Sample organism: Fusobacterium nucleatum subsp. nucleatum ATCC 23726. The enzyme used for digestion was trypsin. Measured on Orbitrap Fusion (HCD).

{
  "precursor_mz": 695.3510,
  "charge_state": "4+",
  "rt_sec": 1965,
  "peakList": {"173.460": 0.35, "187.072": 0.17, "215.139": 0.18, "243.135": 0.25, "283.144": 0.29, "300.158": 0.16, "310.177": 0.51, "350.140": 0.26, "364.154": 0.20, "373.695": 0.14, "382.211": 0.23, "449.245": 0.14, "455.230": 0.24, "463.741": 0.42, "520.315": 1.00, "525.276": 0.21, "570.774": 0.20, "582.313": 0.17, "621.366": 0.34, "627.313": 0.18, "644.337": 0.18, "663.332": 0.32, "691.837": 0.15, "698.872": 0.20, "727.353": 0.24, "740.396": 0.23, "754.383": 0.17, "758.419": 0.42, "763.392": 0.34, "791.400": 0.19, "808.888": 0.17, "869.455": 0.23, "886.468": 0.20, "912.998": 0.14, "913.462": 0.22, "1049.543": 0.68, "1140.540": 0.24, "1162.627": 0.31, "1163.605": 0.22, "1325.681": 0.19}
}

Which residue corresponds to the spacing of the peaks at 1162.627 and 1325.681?
They sit 163.054 apart, and that matches tyrosine (Y) (residue mass 163.063).

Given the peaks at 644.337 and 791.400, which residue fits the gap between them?
The spacing comes out at 147.063. That corresponds to phenylalanine (F), residue mass 147.068.

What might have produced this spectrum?
GDKKSQFYGEIEAYLYQHTPLYK (99%)

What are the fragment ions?
  520.315 y4
  1049.543 y8
  310.177 y2
  758.419 y6
  621.366 y5
  763.392 y12++
  663.332 y16+++
  1162.627 y9
  283.144 b3-H2O
  243.135 internal EI
  727.353 b13++
  1140.540 b10
  869.455 y21+++
  740.396 y6-H2O
  525.276 y8++
  698.872 y11++
  886.468 y7
  364.154 internal EAY
  570.774 b10++
  1325.681 y10
  791.400 b7
  644.337 b6
  215.139 internal EI-CO
  627.313 b11++
  808.888 b14++
  754.383 y12-H2O++
  187.072 internal GE
  300.158 internal GEI
  691.837 b12++